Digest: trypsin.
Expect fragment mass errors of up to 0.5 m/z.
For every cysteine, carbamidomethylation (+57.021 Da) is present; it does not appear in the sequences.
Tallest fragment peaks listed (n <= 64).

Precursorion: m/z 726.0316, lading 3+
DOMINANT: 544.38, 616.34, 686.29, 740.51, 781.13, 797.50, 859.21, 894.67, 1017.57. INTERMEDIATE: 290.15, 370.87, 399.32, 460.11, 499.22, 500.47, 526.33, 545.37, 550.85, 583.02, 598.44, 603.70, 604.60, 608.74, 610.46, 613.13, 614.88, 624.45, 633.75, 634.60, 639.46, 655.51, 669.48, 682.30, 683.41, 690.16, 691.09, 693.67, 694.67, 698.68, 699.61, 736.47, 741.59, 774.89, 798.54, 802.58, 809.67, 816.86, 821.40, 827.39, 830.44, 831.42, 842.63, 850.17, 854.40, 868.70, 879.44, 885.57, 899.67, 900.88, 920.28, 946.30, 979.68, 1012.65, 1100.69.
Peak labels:
* 544.38 = y5
* 740.51 = y7 +PV
* 370.87 = y7^2
* 797.50 = y8 +G
* 399.32 = y8^2
* 1017.57 = y10 +GY
* 583.02 = y11^2 +M[+15.9949]
* 639.46 = y12^2 +I
* 781.13 = y15^2 +DPA
* 830.44 = y16^2 +V
* 859.21 = y17^2 +G
* 894.67 = y18^2 +A
* 979.68 = y20^2 +AV
* 290.15 = b3 +SMA
* 616.34 = b7
* 1012.65 = b11
* 608.74 = b13^2 +M[+15.9949]G
* 816.86 = b17^2
* 526.33 = y5-18
* 545.37 = y5+i
* 741.59 = y7+i
* 798.54 = y8+i
Interpretation: SMAVAGVDPAIM[+15.9949]GYGPVPATQK (99%)
Mods: oxidation on M12
Monoisotopic mass: 2175.0704 Da
Mass error: +1.2 ppm
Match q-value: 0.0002